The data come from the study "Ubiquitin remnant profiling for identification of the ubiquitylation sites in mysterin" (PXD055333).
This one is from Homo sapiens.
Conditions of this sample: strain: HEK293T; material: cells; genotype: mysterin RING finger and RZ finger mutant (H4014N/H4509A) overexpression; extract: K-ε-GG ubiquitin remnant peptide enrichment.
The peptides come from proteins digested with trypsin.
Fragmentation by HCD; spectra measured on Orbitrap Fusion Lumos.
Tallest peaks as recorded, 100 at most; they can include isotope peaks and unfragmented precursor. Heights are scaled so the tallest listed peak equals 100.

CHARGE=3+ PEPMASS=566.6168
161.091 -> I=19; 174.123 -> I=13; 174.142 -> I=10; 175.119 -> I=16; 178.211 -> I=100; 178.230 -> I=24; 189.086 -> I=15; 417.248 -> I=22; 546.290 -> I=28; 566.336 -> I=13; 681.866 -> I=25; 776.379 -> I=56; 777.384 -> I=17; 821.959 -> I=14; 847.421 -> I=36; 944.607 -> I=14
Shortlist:
- STGK(gg)YSLATEEIER (prob. 90%)
Modifications: a diglycine remnant of ubiquitin on K4 | Chemical formula: C71H116N20O28 | Calculated mass: 1696.8268 Da | Precursor mass error: +1.0 ppm | Backbone bonds with an ion: 6 of 13 | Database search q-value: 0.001 | Protein's organism: Homo sapiens | Residues whose order the peaks leave open: S1-T2, G3-L7, T9-E10, I12-E13
Identified fragments:
  175.119 y1
  417.248 y3
  546.290 y4
  776.379 y6
  847.421 y7
  189.086 b2
  161.091 a2
  777.384 y6 M+1